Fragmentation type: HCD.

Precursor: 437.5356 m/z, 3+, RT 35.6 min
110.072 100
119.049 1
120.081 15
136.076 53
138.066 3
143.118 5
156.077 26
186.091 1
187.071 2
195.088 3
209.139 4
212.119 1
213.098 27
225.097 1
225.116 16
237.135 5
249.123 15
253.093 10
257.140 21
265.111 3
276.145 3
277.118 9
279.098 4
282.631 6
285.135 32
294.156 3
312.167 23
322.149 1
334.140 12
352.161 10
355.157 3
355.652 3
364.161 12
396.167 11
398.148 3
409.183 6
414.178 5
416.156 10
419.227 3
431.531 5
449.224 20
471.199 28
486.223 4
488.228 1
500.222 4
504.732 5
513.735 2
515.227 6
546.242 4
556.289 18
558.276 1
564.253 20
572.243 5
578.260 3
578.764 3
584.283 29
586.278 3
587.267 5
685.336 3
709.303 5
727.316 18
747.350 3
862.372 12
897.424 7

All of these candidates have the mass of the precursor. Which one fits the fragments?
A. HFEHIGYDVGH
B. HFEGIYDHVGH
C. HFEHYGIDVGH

Option B: HFEGIYDHVGH. In terms of matched b and y ions, the counts are 10 for A, 20 for B and 10 for C.

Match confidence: 0.99
Peak identities:
110.07,imm(H)
120.08,imm(F)
136.08,imm(Y)
138.07,y1-H2O
156.08,y1
187.07,int. EG
195.09,y2-H2O
209.14,int. HV-CO
213.10,y2
225.10,int. DH-CO
225.12,y4++
237.14,int. HV
249.12,int. FE-CO
253.09,int. DH
257.14,a2
277.12,int. FE
279.10,int. YD
282.63,y5++
285.14,b2
294.16,y3-H2O
312.17,y3
334.14,int. FEG
352.16,int. DHV
355.16,y6-H2O++
364.16,y6++
396.17,b3-H2O
409.18,int. DHVG
414.18,b3
416.16,int. YDH
431.53,precursor-H2O+++
449.22,y4
471.20,b4
500.22,b8++
504.73,y9-H2O++
513.74,y9++
515.23,int. YDHV
546.24,y5-H2O
556.29,a5
564.25,y5
578.26,b10++
578.76,b10++ iso1
584.28,b5
587.27,y10++
709.30,y6-H2O
727.32,y6
747.35,b6
862.37,b7
897.42,y8